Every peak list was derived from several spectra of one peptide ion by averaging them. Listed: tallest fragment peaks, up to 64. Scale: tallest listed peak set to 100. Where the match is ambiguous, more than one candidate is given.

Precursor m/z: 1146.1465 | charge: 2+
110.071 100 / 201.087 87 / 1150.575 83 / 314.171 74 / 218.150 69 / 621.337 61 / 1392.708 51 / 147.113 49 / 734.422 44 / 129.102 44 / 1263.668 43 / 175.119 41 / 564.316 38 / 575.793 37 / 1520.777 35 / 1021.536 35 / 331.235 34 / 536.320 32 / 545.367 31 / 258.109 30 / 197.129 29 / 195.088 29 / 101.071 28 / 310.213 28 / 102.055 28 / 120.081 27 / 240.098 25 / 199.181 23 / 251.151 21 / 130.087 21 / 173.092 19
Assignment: AEILHGISAEELEQLITLIAK
Assignment confidence: 99%
Mods: none
Elemental formula: C103H175N25O33
Calculated monoisotopic mass: 2290.2784 Da
Intensity explained: 89%
Backbone bonds with an ion: 14 of 20
Taxon: Escherichia coli
Stretches of unproven order: A1-E2, L4-H5, S8-E10, T17-L18
Matched peaks:
immonium Q	101.071
immonium E	102.055
immonium H	110.071
y1-H2O	129.102
y1-NH3	130.087
y1	147.113
a2	173.092
HG internal	195.088
b2	201.087
y2	218.150
EQ-H2O internal	240.098
LH internal	251.151
EQ internal	258.109
b3	314.171
y3	331.235
a5	536.320
y5	545.367
b5	564.316
b11++	575.793
b6	621.337
b7	734.422
b10	1021.536
b11	1150.575
b12	1263.668
b13	1392.708
b14	1520.777

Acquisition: Species of origin: Escherichia coli. Fragmentation mode: HCD.